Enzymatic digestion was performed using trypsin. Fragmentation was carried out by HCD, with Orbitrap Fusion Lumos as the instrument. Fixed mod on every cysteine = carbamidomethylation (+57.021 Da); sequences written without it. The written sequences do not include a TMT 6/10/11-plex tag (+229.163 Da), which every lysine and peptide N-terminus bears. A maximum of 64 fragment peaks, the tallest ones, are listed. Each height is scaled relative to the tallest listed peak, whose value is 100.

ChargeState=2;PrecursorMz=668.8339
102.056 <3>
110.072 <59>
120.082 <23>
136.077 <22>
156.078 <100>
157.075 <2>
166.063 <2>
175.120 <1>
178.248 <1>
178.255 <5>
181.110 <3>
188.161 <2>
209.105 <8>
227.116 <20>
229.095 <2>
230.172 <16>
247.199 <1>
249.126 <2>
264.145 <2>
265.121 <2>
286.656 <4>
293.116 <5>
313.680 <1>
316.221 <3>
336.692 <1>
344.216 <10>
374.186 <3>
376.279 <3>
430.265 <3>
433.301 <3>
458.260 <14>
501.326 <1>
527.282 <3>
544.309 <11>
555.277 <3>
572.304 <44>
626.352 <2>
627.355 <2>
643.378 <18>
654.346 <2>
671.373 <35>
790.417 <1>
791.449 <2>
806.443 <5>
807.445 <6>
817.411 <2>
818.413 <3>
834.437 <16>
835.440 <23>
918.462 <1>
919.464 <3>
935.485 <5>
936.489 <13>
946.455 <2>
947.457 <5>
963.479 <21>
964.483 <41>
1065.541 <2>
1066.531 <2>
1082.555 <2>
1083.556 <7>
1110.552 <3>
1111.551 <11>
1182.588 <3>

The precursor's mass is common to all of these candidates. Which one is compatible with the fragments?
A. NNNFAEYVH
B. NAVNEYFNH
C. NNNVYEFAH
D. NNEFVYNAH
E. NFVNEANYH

C (NNNVYEFAH). b and y ions matched: 6 for A, 2 for B, 10 for C, 5 for D and 2 for E.

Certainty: 99%
Marked peaks: 102.06: imm. E; 110.07: imm. H; 120.08: imm. F; 136.08: imm. Y; 156.08: y1; 209.11: y2-H2O; 227.12: y2; 229.10: internal-NN; 230.17: cleaved tag; 265.12: internal-YE-CO; 293.12: internal-YE; 316.22: a1; 344.22: b1; 374.19: y3; 430.27: a2; 458.26: b2; 544.31: a3; 555.28: b3-NH3; 572.30: b3; 643.38: a4; 654.35: b4-NH3; 671.37: b4; 806.44: a5; 817.41: b5-NH3; 834.44: b5; 935.49: a6; 946.46: b6-NH3; 963.48: b6; 1082.56: a7; 1110.55: b7